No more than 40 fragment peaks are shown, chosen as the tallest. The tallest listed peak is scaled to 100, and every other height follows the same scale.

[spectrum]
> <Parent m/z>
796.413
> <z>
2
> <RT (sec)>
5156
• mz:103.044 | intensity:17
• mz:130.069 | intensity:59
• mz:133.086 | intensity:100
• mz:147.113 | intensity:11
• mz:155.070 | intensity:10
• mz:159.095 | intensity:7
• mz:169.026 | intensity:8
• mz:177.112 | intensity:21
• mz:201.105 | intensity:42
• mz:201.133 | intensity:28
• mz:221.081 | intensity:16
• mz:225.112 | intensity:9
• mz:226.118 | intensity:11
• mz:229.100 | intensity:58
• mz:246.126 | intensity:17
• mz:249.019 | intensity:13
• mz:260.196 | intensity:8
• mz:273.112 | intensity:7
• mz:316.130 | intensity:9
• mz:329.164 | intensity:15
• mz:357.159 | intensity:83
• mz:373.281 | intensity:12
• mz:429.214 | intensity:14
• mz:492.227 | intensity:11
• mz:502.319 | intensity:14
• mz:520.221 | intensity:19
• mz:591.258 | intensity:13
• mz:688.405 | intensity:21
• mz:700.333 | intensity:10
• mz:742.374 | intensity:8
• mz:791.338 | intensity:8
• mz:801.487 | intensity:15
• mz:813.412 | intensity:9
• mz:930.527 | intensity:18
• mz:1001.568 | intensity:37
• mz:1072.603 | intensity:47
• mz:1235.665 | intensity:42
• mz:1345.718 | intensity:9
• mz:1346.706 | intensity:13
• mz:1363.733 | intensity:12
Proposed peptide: (+26.02)-MAQYAAELWELLK (85%)
Mods: an acetaldehyde adduct on the N-terminus
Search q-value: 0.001
Neutral mass: 1590.811 Da
Order taken from the database: M1-A2
Fragment ions:
| m/z | ion |
|---|---|
| 130.069 | a1 |
| 147.113 | y1 |
| 201.105 | a2 |
| 229.100 | b2 |
| 260.196 | y2 |
| 316.130 | WE internal |
| 329.164 | a3 |
| 357.159 | b3 |
| 373.281 | y3 |
| 429.214 | ELW internal |
| 492.227 | a4 |
| 502.319 | y4 |
| 520.221 | b4 |
| 591.258 | b5 |
| 688.405 | y5 |
| 791.338 | b7 |
| 801.487 | y6 |
| 930.527 | y7 |
| 1001.568 | y8 |
| 1072.603 | y9 |
| 1235.665 | y10 |
| 1345.718 | y11-18 |
| 1346.706 | y11-17 |
| 1363.733 | y11 |

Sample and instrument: The sample derives from Arabidopsis thaliana. Recorded for this sample: extract: anti-GFP immunoprecipitation. Enzyme: trypsin. Measured on Orbitrap Exploris 480.